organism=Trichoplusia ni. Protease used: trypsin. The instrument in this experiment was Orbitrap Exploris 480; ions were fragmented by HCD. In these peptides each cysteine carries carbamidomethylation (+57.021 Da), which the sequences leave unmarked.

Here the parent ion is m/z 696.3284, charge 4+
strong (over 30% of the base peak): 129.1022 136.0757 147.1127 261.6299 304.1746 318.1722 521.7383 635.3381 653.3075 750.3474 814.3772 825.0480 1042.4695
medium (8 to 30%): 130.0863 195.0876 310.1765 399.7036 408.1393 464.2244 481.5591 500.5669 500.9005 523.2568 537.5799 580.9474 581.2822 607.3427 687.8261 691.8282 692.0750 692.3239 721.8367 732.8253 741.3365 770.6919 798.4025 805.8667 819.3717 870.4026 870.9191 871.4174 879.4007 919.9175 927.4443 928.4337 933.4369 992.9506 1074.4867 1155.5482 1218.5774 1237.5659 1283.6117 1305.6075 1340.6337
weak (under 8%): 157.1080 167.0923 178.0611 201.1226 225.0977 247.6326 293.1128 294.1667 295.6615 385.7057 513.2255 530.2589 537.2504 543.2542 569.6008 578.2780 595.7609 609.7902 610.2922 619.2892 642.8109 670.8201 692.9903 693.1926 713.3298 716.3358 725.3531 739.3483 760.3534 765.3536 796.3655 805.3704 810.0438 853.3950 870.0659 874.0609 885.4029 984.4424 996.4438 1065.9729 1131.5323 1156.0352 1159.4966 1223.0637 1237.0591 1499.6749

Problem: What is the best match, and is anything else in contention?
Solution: RHNNIYEDLQGHSSGSARTEGYYK 0.99

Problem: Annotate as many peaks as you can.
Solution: 147.1127 = y1 | 310.1765 = y2 | 530.2589 = y4 | 760.3534 = y6 | 1131.5323 = y10 | 1218.5774 = y11 | 609.7902 = y11^2+ | 1305.6075 = y12 | 653.3075 = y12^2+ | 721.8367 = y13^2+ | 481.5591 = y13^3+ | 1499.6749 = y14 | 750.3474 = y14^2+ | 500.5669 = y14^3+ | 814.3772 = y15^2+ | 543.2542 = y15^3+ | 870.9191 = y16^2+ | 580.9474 = y16^3+ | 928.4337 = y17^2+ | 619.2892 = y17^3+ | 992.9506 = y18^2+ | 1074.4867 = y19^2+ | 294.1667 = b2 | 261.6299 = b4^2+ | 635.3381 = b5 | 318.1722 = b5^2+ | 798.4025 = b6 | 399.7036 = b6^2+ | 927.4443 = b7 | 464.2244 = b7^2+ | 1042.4695 = b8 | 521.7383 = b8^2+ | 1155.5482 = b9 | 578.2780 = b9^2+ | 1283.6117 = b10 | 1340.6337 = b11 | 670.8201 = b11^2+ | 739.3483 = b12^2+ | 770.6919 = b21^3+ | 1237.0591 = b22^2+ | 825.0480 = b22^3+ | 879.4007 = b23^3+ | 129.1022 = y1-18 | 130.0863 = y1-17 | 713.3298 = y13-17^2+ | 741.3365 = y14-18^2+ | 805.3704 = y15-18^2+ | 805.8667 = y15-17^2+ | 919.9175 = y17-17^2+ | 984.4424 = y18-17^2+ | 1065.9729 = y19-17^2+ | 607.3427 = a5 | 691.8282 = p-18^4+ | 692.0750 = p-17^4+ | 167.0923 = internal-GH-28 | 195.0876 = internal-GH | 225.0977 = internal-HS | 293.1128 = internal-YE | 408.1393 = internal-YED | 136.0757 = imm. Y | 500.9005 = y14^3+ iso1 | 581.2822 = y16^3+ iso1 | 610.2922 = y11^2+ iso1 | 692.3239 = p-17^4+ iso1 | 871.4174 = y16^2+ iso1 | 1237.5659 = b22^2+ iso1

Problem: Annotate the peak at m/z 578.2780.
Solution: m/z 578.2780 corresponds to b9^2+, i.e. the first 9 residues (RHNNIYEDL), charge 2+.

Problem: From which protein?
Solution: [histone H3]-lysine(4) N-trimethyltransferase (LOC113503142, A0A7E5WK94), residues 1301 to 1324.